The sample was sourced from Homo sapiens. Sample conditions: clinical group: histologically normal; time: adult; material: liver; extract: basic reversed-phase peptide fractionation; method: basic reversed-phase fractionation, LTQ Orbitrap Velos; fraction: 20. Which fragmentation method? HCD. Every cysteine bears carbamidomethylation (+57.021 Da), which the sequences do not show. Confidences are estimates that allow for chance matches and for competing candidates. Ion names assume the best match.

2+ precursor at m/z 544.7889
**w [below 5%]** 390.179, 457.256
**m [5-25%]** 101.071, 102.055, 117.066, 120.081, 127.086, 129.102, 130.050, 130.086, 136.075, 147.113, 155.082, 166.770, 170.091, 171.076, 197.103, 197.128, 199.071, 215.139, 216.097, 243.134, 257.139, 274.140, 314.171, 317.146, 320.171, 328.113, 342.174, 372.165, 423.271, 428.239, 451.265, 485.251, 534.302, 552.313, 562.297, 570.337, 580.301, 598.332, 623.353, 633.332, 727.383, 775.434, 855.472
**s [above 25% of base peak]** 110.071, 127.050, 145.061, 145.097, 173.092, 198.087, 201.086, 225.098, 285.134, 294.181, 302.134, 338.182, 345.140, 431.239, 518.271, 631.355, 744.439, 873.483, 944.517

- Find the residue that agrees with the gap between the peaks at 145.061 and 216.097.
  Gap of 71.036 observed, consistent with residue mass 71.037 for alanine (A).

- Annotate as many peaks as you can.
  102.06 is Imm-E, 110.07 is Imm-H, 117.07 is a1, 120.08 is Imm-F, 129.10 is y1-H2O, 130.09 is y1-NH3, 145.06 is b1, 147.11 is y1, 173.09 is AE-CO internal, 197.10 is SH-CO internal, 198.09 is b2-H2O, 201.09 is AE internal, 215.14 is EL-CO internal, 216.10 is b2, 225.10 is SH internal, 243.13 is EL internal, 257.14 is HF-CO internal, 285.13 is HF internal, 294.18 is y2, 314.17 is AEL internal, 317.15 is a3, 320.17 is LSH-H2O internal, 338.18 is LSH internal, 345.14 is b3, 372.17 is SHF internal, 428.24 is y7-H2O^2+, 431.24 is y3, 451.27 is LLSH internal, 485.25 is LSHF internal, 518.27 is y4, 631.36 is y5, 744.44 is y6, 855.47 is y7-H2O, 873.48 is y7, 944.52 is y8

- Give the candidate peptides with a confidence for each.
    (+43.01)-TAELLSHFK (confidence 0.99)